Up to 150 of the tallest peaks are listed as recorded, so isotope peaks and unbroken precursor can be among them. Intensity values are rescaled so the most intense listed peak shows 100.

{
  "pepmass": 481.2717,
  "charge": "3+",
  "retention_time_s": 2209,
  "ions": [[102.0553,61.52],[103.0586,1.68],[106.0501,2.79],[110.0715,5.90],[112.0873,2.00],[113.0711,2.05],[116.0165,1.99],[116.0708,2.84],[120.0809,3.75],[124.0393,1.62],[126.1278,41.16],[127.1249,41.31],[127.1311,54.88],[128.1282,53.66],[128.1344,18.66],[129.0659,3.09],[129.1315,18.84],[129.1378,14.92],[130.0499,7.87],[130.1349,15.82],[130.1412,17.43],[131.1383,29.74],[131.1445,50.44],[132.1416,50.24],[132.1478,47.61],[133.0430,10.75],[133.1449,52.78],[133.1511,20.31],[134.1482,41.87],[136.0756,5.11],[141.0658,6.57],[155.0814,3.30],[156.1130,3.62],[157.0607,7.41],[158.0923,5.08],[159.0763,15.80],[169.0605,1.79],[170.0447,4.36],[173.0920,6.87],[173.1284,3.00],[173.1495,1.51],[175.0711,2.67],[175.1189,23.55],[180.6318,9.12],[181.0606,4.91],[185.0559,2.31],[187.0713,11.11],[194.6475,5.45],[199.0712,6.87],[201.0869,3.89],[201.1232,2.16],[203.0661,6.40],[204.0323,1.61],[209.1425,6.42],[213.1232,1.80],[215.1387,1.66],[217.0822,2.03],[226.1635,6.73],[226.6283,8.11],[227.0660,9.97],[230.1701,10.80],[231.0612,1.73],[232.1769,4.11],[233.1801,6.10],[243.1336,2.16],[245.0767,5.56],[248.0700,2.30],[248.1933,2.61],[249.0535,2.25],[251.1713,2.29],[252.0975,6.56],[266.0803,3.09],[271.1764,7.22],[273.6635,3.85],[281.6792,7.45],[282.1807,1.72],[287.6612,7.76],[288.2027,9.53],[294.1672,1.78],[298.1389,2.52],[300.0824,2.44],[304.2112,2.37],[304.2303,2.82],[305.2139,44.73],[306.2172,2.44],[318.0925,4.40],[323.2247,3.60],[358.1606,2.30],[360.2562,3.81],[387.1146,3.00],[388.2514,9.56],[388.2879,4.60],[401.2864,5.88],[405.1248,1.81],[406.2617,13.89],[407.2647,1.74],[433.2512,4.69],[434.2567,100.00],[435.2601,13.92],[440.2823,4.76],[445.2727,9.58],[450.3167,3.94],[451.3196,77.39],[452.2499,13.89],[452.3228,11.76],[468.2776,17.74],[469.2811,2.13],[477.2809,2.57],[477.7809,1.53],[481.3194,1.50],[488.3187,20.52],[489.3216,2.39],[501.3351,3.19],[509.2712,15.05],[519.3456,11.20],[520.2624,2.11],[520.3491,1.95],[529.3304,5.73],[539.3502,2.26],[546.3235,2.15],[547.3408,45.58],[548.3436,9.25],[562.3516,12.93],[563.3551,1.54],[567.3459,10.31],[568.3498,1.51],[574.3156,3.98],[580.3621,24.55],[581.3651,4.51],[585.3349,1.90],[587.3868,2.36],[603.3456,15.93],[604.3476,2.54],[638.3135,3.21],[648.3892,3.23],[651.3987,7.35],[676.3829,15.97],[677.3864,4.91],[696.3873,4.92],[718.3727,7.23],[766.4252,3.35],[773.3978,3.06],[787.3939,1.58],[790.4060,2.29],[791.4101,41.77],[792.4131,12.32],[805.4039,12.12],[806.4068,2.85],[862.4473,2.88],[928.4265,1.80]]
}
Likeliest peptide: (+304.21)-ELEDAEK(+304.21)
Est. probability: 75%
Competing matches: (+304.21)-EIEDAEK(+304.21) 25%
The sequence fits with Ile and with Leu.
Labelled peaks for the first candidate: 451.3196 -> y1 +K(+304.21), 226.1635 -> y1^2+, 580.3621 -> y2 +E, 651.3987 -> y3 +A, 766.4252 -> y4 +D, 434.2567 -> b1 +(+304.21)-E, 547.3408 -> b2 +L, 676.3829 -> b3 +E, 791.4101 -> b4 +D, 862.4473 -> b5 +A, 562.3516 -> y2-H2O, 281.6792 -> y2-H2O^2+, 529.3304 -> b2-H2O, 773.3978 -> b4-H2O, 406.2617 -> a1, 519.3456 -> a2, 648.3892 -> a3, 358.1606 -> LED internal, 102.0553 -> imm. E, 305.2139 -> tag ion, 126.1278 -> reporter, 127.1249 -> reporter, 127.1311 -> reporter, 128.1282 -> reporter, 128.1344 -> reporter, 129.1315 -> reporter, 129.1378 -> reporter, 130.1349 -> reporter, 130.1412 -> reporter, 131.1383 -> reporter, 131.1445 -> reporter, 132.1416 -> reporter, 132.1478 -> reporter, 133.1449 -> reporter, 133.1511 -> reporter, 134.1482 -> reporter, 103.0586 -> imm. E iso1, 282.1807 -> y2-H2O^2+ iso1, 306.2172 -> tag ion iso1, 407.2647 -> a1 iso1, 435.2601 -> b1 iso1, 452.3228 -> y1 iso1, 520.3491 -> a2 iso1, 548.3436 -> b2 iso1, 563.3551 -> y2-H2O iso1, 581.3651 -> y2 iso1, 677.3864 -> b3 iso1, 792.4131 -> b4 iso1

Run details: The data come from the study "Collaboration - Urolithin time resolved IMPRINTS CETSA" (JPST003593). The specimen is from Homo sapiens. Recorded for this sample: strain: HEK293; material: cells; fraction: 2. Cleavage enzyme: trypsin. The instrument was Q Exactive, and the fragmentation method was HCD.